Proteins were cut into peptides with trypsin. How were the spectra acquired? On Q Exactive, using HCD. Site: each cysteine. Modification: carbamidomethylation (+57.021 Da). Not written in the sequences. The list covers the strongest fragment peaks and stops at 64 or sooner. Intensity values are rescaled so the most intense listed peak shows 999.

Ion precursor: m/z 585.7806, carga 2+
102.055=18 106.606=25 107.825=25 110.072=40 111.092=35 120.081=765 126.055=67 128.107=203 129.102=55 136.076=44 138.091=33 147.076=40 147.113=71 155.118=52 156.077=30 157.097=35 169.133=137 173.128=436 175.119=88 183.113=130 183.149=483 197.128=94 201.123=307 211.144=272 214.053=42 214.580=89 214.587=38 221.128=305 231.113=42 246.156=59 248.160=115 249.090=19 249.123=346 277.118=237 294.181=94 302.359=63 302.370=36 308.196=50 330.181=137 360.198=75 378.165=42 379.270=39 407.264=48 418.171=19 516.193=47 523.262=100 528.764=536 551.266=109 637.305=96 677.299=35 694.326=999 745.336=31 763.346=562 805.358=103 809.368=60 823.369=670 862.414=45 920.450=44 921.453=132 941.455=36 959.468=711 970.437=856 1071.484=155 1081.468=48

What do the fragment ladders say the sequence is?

Since the precursor at m/z 585.7806 has charge 2+, its neutral mass is 1169.547 Da.

y ladder (C-terminus first), start = water + proton (19.018):
y1 175.119: +156.101 = R
y2 246.156: +71.037 = A
y3 360.198: +114.042 = N
y4 523.262: +163.064 = Y
y5 637.305: +114.043 = N
y6 694.326: +57.021 = G
y7 823.369: +129.043 = E
y8 970.437: +147.068 = F
y9 1071.484: +101.047 = T
The gap from the last y ion to the whole peptide (MH+) is 99.07, which corresponds to V

The peptide VTFEGNYNAR is the match, with a theoretical mass of 1169.547 Da.

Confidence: 99%
Fragment matches: [(694.33, "y6"), (970.44, "y8"), (120.08, "immonium F"), (823.37, "y7"), (173.13, "a2"), (249.12, "TF internal"), (201.12, "b2"), (221.13, "TF-CO internal"), (277.12, "FE internal"), (1071.48, "y9"), (330.18, "b3-H2O"), (183.11, "b2-H2O"), (805.36, "y7-H2O"), (523.26, "y4"), (637.31, "y5"), (175.12, "y1"), (360.20, "y3"), (246.16, "y2"), (136.08, "immonium Y"), (378.17, "TFE internal"), (231.11, "TF-H2O internal"), (677.30, "y6-NH3"), (102.06, "immonium E")]